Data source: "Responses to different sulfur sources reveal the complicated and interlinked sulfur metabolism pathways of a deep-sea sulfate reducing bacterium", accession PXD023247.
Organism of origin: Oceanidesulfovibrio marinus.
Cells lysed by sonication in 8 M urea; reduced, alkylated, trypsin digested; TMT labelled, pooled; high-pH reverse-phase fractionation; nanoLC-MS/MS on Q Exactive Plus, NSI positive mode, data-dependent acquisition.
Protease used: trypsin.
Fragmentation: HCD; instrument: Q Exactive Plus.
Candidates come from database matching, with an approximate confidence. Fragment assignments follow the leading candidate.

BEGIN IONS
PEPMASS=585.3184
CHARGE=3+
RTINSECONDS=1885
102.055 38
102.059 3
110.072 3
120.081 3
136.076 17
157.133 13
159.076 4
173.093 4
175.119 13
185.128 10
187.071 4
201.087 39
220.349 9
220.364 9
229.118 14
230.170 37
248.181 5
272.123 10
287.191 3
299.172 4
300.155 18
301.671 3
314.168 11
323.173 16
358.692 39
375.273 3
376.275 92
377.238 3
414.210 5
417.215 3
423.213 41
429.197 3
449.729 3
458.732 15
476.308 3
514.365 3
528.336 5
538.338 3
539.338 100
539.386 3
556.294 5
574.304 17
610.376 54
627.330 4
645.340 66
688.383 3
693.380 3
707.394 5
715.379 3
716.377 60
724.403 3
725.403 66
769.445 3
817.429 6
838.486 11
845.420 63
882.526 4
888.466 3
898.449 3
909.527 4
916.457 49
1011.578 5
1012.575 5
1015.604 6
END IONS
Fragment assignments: y2 at 539.338, y1 at 376.275, y4 at 725.403, b5 at 645.340, b7 at 845.420, b6 at 716.377, y3 at 610.376, b8 at 916.457, AE internal at 201.087, E immonium at 102.055, intact tag at 230.170, ALD internal at 300.155, Y immonium at 136.076, b4 at 574.304, LD internal at 229.118, AL-CO internal at 157.133, EAL internal at 314.168, y5 at 838.486, AAE internal at 272.123, AL internal at 185.128, a7 at 817.429, b4-H2O at 556.294, y4-H2O at 707.394, y6 at 909.527, TA internal at 173.093, DA internal at 187.071, GT internal at 159.076, b5-H2O at 627.330, a6 at 688.383, a8 at 888.466, b8-H2O at 898.449, EALD internal at 429.197
Leading candidate: [+229.1629]-EGGTAAEALDAYK[+229.1629] (prob. 0.98)
Molecular formula: C71[13C]8H126N16[15N]2O26; Calculated monoisotopic mass: 1752.9300 Da; Intensity explained: 78%; Bond coverage: 9 of 12; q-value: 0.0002; Protein's organism: Oceanidesulfovibrio marinus; Precursor neutral mass: 1752.933 Da; Order taken from the database: E1-T4